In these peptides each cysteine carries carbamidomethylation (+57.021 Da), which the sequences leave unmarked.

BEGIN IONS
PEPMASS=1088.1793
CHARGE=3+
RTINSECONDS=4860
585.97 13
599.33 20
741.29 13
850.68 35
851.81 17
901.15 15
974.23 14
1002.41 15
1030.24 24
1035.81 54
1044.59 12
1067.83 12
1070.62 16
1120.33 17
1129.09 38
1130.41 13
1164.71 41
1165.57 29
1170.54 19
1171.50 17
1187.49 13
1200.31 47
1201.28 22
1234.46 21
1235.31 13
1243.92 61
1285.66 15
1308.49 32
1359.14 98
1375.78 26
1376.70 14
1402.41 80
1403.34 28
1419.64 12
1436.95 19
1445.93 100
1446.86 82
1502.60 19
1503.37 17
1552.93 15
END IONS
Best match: SATLSSTESAASELQEEAKGN[Deamidated]GEEQKPEEPK (leaning)
Matched peaks:
- 585.97: y10 2+
- 599.33: y5
- 1035.81: y29 3+
- 1129.09: y20 2+
- 1164.71: y21 2+
- 1170.54: y10
- 1171.50: y10 M+1
- 1200.31: y22 2+
- 1243.92: y23 2+
- 1285.66: y11
- 1308.49: y24 2+
- 1402.41: y26 2+
- 1445.93: y27 2+ or b28 2+
- 1502.60: y28 2+
- 1552.93: y29 2+

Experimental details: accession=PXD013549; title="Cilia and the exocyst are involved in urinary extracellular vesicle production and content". Sample source (organism): Canis lupus familiaris. The sample: strain: MDCK; material: extracellular vesicles from conditioned medium; medium: MEM with 5% exosome-depleted FBS; extract: ultracentrifugation pellet, tryptic digest. Peptides were produced with trypsin as the protease. The instrument in this experiment was LTQ Orbitrap Elite. Expect fragment mass errors of up to 0.5 m/z.